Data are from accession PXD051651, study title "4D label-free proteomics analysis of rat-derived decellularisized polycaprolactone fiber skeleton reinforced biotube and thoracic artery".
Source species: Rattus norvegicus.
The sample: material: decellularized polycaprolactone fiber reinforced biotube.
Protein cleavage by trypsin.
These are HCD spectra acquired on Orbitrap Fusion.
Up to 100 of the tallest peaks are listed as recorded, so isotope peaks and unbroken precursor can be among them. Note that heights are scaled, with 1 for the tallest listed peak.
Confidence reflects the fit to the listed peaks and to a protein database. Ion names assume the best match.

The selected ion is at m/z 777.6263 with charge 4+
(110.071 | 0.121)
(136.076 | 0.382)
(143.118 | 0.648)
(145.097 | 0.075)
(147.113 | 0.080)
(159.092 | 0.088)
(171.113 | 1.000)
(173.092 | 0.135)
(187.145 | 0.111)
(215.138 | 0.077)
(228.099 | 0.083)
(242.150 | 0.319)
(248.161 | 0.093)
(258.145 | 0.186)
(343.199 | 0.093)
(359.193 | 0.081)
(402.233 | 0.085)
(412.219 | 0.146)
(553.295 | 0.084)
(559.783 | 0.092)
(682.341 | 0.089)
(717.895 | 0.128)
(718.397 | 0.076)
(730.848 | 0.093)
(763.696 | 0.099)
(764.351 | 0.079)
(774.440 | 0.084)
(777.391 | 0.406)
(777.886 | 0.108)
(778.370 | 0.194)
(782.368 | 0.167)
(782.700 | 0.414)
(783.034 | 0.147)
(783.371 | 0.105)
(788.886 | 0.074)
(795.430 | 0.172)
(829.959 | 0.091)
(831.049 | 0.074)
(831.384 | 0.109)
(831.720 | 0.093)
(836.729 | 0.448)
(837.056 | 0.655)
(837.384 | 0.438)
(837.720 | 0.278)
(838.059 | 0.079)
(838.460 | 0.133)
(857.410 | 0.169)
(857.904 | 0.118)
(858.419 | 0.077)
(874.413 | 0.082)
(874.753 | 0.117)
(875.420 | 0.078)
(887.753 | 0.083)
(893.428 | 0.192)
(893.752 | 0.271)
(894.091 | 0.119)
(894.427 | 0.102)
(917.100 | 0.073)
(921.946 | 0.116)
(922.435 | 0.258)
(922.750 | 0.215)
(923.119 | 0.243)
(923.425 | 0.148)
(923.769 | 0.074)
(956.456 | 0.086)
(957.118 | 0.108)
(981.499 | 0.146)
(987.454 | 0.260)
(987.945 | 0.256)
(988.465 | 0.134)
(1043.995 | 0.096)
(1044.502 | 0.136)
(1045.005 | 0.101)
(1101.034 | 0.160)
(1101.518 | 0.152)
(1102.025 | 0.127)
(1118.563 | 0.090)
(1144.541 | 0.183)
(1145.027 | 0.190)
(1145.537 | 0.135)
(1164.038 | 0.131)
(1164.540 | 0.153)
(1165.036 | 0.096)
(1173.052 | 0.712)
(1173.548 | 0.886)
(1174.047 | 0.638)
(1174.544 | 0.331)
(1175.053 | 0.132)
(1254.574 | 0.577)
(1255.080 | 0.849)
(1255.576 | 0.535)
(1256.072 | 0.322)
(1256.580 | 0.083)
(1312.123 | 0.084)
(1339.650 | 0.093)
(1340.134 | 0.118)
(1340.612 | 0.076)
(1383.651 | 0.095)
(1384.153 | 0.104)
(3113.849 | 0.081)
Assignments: 171.113 [b2]; 1173.548 [y20²⁺ M+1]; 1255.080 [y21²⁺ M+1]; 1173.052 [y20²⁺]; 837.056 [y21³⁺ M+1]; 143.118 [a2]; 1174.047 [y20²⁺ M+2]; 1254.574 [y21²⁺]; 1255.576 [y21²⁺ M+2]; 836.729 [y21³⁺]; 837.384 [y21³⁺ M+2]; 782.700 [y20³⁺ M+1]; 136.076 [imm. Y]; 1174.544 [y20²⁺ M+3]; 1256.072 [y21²⁺ M+3]; 242.150 [b3]; 837.720 [y21³⁺ M+3]; 987.454 [y16²⁺]; 922.435 [y24³⁺]; 893.428 [y23³⁺]; 258.145 [int. SGL]; 1144.541 [y19²⁺]; 795.430 [y7]; 857.410 [y14²⁺]; 782.368 [y20³⁺]; 1101.034 [y18²⁺]; 1164.540 [y20-H2O²⁺ M+1]; 1101.518 [y9-NH3]; 783.034 [y20³⁺ M+2]; 412.219 [b5-H2O]; 981.499 [y8]; 1044.502 [y17²⁺ M+1]; 173.092 [int. AT]; 1164.038 [y20-H2O²⁺]; 110.071 [imm. H]; 857.904 [y14²⁺ M+1]; 874.753 [y22³⁺ M+1]; 921.946 [y15²⁺]; 783.371 [y20³⁺ M+3]; 1045.005 [y17²⁺ M+2]; 1043.995 [y17²⁺]; 1165.036 [y20-H2O²⁺ M+2]; 248.161 [y2]; 1339.650 [y23²⁺]; 343.199 [b4]; 559.783 [y9²⁺]; 1118.563 [y9]; 682.341 [y6]; 159.092 [imm. W]; 553.295 [y5]; 874.413 [y22³⁺]; 359.193 [int. TSGL]; 147.113 [y1]; 145.097 [int. AT-CO]; 788.886 [y13²⁺]
Proposed sequence: VAATSGLYGSNLMEHTEIDHWLEFSATK
Reliability: near certain, 99%
Mods: none
Elemental formula: C138H207N35O45S
Mass error: +1.8 ppm
Bonds covered: 21 of 27
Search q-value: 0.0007
Stretches of unproven order: V1-A2, T16-D19, F24-A26